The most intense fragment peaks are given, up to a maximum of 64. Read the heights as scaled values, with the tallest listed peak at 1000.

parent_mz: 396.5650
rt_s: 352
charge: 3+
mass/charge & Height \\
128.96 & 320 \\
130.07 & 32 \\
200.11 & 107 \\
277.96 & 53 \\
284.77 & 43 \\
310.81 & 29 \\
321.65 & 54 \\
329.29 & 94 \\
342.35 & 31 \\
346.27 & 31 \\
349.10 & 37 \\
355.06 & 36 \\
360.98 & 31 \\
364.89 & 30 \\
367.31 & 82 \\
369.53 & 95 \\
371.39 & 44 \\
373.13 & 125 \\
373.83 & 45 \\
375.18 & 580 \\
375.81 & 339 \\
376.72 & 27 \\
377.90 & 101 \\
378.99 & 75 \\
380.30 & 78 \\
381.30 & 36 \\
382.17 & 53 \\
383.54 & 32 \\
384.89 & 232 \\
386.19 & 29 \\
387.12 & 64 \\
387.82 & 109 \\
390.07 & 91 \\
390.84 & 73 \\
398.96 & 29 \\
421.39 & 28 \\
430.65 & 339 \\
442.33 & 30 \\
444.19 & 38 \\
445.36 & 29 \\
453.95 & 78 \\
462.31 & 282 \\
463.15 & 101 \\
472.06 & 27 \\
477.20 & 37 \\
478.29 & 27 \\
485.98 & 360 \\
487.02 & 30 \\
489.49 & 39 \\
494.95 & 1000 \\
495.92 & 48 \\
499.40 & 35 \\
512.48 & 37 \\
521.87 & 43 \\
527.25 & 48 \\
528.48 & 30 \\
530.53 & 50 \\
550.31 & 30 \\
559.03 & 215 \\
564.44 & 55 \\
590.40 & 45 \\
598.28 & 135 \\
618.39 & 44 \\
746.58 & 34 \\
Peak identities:
128.96,y1-H2O+
200.11,b2+
329.29,b3+
373.13,y10+++
430.65,y8++
442.33,b4+
462.31,y4+
463.15,y4+ 13C
485.98,b9++
494.95,y9++
499.40,b5+
559.03,y10++
590.40,y5+
598.28,b6+
746.58,y7+
Rank 1: AKELGVKPM[+15.9949]AK
Match probability: 0.99
Chemical formula: C52H94N14O15S
Mass error: -1.0 ppm
Share of listed intensity explained: 49%
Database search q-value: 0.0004
Protein: Acetyl-CoA acetyltransferase (CPZ25_015195, A0A4V1GMA6)
Protein positions: 265-275
Neutral mass: 1186.673 Da
Order not shown by the fragments: P8-M9, A10-K11

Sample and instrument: The material is from Eubacterium maltosivorans. Cells harvested at late exponential phase; in-stage-tip preparation with DTT reduction, acrylamide alkylation, on-tip trypsin digestion on C18 membranes; nanoLC-MS/MS on an LTQ-Orbitrap XL. Conditions of this sample: material: cells; time: late exponential phase. Digestion protease: trypsin. The spectra were recorded with CID fragmentation. Fragment m/z values are accurate only to about 0.5.